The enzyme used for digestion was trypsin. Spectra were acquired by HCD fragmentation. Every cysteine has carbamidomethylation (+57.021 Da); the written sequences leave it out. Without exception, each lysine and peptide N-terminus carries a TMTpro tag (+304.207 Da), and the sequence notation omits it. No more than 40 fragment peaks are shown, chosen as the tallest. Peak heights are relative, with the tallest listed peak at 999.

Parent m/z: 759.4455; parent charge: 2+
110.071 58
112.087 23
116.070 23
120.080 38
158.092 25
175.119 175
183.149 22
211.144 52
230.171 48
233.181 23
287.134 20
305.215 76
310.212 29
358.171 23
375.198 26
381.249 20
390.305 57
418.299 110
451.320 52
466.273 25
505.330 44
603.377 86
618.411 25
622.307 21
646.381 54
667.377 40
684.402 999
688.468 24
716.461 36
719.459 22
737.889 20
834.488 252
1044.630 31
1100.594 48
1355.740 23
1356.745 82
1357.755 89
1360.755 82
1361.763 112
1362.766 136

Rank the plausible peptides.
LSLTDPLVAER
Estimated probability: 99%

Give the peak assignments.
684.402 = y6 | 834.488 = b5 | 175.119 = y1 | 418.299 = b1 | 305.215 = whole tag | 390.305 = a1 | 211.144 = int. PL | 1100.594 = y10 | 505.330 = b2 | 667.377 = y6-NH3 | 1044.630 = b7 | 310.212 = int. PLV | 375.198 = y3 | 618.411 = b3 | 158.092 = y1-NH3 | 112.087 = imm R-NH3 | 358.171 = y3-NH3 | 183.149 = int. PL-CO | 719.459 = b4 | 287.134 = y2-NH3 | 381.249 = int. PLVA

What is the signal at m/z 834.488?
Peak m/z 834.488 -> b5: the first 5 residues (LSLTD), charge 1+.

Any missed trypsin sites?
No missed sites.